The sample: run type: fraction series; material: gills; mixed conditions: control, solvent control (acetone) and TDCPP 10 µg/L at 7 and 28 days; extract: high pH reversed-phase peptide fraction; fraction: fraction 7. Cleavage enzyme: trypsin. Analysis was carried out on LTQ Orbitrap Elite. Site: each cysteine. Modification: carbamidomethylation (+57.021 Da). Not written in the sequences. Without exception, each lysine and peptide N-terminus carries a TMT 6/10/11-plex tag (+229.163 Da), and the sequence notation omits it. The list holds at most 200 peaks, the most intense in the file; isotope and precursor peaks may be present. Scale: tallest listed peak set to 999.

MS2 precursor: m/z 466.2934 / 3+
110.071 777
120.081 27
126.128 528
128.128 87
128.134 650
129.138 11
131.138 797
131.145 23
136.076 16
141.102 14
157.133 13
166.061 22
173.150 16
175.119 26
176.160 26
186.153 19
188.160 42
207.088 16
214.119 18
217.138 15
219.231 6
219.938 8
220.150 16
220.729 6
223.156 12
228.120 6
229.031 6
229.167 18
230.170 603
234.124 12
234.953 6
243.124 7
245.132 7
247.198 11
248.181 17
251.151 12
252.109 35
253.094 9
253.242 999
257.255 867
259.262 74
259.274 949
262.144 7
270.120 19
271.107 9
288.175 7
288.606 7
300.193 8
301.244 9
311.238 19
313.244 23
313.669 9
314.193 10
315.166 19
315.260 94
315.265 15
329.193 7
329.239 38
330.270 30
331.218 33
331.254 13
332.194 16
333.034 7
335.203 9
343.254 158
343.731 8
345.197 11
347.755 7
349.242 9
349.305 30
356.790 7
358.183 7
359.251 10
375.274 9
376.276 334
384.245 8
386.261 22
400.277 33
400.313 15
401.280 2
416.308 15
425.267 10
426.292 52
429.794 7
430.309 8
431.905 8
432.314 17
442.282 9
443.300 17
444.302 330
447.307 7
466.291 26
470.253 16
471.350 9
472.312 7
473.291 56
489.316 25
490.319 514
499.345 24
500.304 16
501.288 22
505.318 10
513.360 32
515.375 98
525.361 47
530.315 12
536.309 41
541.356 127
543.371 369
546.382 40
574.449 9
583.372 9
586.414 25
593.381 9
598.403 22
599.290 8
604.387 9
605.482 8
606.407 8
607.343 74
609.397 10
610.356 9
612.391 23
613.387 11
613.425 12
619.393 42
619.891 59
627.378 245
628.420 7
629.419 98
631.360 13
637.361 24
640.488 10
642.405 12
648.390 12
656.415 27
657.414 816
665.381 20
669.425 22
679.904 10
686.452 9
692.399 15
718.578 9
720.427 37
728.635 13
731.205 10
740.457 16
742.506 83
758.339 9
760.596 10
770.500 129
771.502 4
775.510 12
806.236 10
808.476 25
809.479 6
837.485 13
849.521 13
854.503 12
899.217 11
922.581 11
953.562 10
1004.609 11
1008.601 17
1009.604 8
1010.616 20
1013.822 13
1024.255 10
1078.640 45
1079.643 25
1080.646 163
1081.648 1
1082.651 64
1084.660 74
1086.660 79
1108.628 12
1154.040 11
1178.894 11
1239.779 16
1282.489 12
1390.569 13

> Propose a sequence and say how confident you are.
ITVNIHNK
Confidence: 0.99

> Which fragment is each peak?
- 376.28: y1
- 490.32: y2
- 627.38: y3
- 314.19: y3++
- 740.46: y4
- 854.50: y5
- 343.25: b1
- 444.30: b2
- 543.37: b3
- 657.41: b4
- 770.50: b5
- 359.25: y1-NH3
- 473.29: y2-NH3
- 610.36: y3-NH3
- 837.49: y5-NH3
- 426.29: b2-H2O
- 525.36: b3-H2O
- 315.26: a1
- 416.31: a2
- 515.38: a3
- 629.42: a4
- 742.51: a5
- 466.29: precursor+++
- 214.12: VN internal
- 223.16: IH-CO internal
- 251.15: IH internal
- 252.11: HN internal
- 315.17: TVN internal
- 110.07: immonium H
- 230.17: tag ion
- 126.13: reporter ion
- 128.13: reporter ion
- 128.13: reporter ion
- 129.14: reporter ion
- 131.14: reporter ion
- 131.15: reporter ion
- 771.50: b5 M+1

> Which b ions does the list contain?
b1, b2, b3, b4 and b5.

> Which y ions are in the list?
y1, y2, y3, y4 and y5.